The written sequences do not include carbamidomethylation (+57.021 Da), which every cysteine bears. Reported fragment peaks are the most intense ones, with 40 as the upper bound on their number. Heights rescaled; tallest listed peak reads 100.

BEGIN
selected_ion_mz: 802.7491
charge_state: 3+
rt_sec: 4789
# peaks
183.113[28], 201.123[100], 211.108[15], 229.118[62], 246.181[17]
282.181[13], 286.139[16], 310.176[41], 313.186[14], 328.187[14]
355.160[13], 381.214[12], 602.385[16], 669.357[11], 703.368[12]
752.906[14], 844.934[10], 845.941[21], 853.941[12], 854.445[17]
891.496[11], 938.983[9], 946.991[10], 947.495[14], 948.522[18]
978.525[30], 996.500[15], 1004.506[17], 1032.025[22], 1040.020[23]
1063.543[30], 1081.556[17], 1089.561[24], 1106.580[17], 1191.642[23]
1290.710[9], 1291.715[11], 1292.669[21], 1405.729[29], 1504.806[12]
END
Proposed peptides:
* EVVADSVW(ox)VDVKDSCVGSLVVK [moderate]
Observed mass: 2405.225 Da
Explained peaks: 246.181 [y2 +VK], 602.385 [y6], 948.522 [y9 +SCV], 1063.543 [y10 +D], 1191.642 [y11 +K], 1290.710 [y12 +V], 1405.729 [y13 +D], 703.368 [y13^2], 1504.806 [y14 +V], 752.906 [y14^2], 853.941 [y15^2 +W(ox)], 946.991 [y17^2 +SV], 1004.506 [y18^2 +D], 1040.020 [y19^2 +A], 1089.561 [y20^2 +V], 229.118 [b2 +EV], 328.187 [b3 +V], 844.934 [y15-H2O^2], 211.108 [b2-H2O], 310.176 [b3-H2O], 381.214 [b4-H2O], 201.123 [a2], 286.139 [int VAD], 854.445 [y15^2+i], 947.495 [y17^2+i], 1291.715 [y12+i]

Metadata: The biological material was derived from Homo sapiens. Recorded for this sample: material: depleted plasma; treatment: adalimumab; clinical group: axial spondyloarthritis, non-responder. The peptides come from proteins digested with trypsin. Acquisition instrument: Q Exactive HF.